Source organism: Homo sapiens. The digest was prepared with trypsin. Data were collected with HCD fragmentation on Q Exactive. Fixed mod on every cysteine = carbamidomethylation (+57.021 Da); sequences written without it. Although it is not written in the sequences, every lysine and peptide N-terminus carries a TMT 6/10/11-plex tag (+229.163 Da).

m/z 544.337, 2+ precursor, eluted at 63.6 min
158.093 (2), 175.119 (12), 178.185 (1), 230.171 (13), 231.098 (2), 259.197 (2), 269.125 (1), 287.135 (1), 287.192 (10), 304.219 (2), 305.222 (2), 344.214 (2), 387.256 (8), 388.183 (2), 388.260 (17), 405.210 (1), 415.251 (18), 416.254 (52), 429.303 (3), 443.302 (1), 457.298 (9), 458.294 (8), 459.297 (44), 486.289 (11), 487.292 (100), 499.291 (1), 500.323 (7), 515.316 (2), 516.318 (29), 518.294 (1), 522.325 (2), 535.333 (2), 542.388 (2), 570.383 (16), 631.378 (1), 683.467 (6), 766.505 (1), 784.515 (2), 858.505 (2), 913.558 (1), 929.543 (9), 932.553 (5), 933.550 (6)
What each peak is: y1 175.119, y3 405.210, y4 518.294, y5 631.378, b1 287.192, b2 344.214, b3 457.298, b4 570.383, b5 683.467, b6 784.515, b7 913.558, y1-NH3 158.093, y2-NH3 287.135, y3-NH3 388.183, b6-H2O 766.505, a1 259.197, a3 429.303, a4 542.388, prec-H2O 2+ 535.333, whole tag 230.171
Sequences that fit:
- GGILITER 99%
PTMs: only the fixed ones
Cleavages seen: 7 of 7
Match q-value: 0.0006
Source protein: DNA mismatch repair protein Msh2 (MSH2, P43246)
Location: 220-227
Stretches of unproven order: none